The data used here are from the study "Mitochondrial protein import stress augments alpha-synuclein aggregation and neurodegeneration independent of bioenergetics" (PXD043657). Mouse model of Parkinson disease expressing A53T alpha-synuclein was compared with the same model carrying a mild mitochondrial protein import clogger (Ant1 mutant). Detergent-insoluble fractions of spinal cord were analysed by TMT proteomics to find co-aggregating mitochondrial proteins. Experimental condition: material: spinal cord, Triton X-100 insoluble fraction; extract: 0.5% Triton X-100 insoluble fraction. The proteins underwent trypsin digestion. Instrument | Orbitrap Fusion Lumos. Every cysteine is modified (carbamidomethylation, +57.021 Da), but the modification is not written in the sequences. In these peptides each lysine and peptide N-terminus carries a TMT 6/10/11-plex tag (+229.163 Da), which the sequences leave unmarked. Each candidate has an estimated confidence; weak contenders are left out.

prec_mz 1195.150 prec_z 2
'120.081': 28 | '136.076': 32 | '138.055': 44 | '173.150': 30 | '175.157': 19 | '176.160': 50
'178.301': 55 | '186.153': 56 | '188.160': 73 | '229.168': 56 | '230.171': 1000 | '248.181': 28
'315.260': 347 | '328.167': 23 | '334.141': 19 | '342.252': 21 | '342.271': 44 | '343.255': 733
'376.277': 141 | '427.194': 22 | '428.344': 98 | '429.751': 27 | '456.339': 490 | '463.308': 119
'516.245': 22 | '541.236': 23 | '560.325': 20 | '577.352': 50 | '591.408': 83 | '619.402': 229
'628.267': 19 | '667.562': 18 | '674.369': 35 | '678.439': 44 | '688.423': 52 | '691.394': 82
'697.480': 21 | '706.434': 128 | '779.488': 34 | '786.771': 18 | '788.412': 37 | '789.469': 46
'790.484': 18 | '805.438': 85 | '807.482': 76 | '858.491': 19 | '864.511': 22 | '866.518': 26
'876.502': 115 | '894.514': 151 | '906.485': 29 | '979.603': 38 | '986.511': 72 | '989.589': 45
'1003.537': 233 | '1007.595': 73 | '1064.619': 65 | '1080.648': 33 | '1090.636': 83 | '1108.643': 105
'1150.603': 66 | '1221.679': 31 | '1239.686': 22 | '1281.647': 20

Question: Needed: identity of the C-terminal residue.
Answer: The residue is lysine (K).

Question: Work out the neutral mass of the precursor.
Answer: 2388.285 Da, from (m/z − 1.00728) × 2.

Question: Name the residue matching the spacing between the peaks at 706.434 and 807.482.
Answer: Here the gap is 101.048, a match for threonine (T) with its residue mass of 101.048.

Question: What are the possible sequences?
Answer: LIYSTSLTMFPTNNNSK (confident)

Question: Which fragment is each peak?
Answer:
| m/z | ion |
|---|---|
| 230.171 | tag ion |
| 343.255 | b1 |
| 456.339 | b2 |
| 315.260 | a1 |
| 1003.537 | y7 |
| 619.402 | b3 |
| 894.514 | b6 |
| 376.277 | y1 |
| 706.434 | b4 |
| 463.308 | y2 |
| 876.502 | b6-H2O |
| 1108.643 | b8 |
| 428.344 | a2 |
| 805.438 | y5 |
| 591.408 | a3 |
| 1090.636 | b8-H2O |
| 691.394 | y4 |
| 807.482 | b5 |
| 1007.595 | b7 |
| 986.511 | y7-NH3 |
| 1150.603 | y8 |
| 688.423 | b4-H2O |
| 577.352 | y3 |
| 789.469 | b5-H2O |
| 989.589 | b7-H2O |
| 678.439 | a4 |
| 979.603 | a7 |
| 788.412 | y5-NH3 |
| 674.369 | y4-NH3 |
| 779.488 | a5 |
| 1080.648 | a8 |
| 136.076 | imm. Y |
| 1221.679 | b9-H2O |
| 906.485 | y6 |
| 120.081 | imm. F |
| 866.518 | a6 |
| 541.236 | int PTNNN |
| 427.194 | int PTNN |
| 1239.686 | b9 |
| 560.325 | y3-NH3 |
| 1281.647 | y9 |
| 628.267 | int PTNNNS |

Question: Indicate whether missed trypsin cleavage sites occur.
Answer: No missed sites.

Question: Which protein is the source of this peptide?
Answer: NADH-ubiquinone oxidoreductase chain 2 (mt-Nd2, P03893), residues 296 to 312; the same sequence is also encoded elsewhere (other genes: 1).

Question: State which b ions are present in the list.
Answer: b1, b2, b3, b4, b5, b6, b7, b8 and b9.

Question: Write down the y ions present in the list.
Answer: y1, y2, y3, y4, y5, y6, y7, y8 and y9.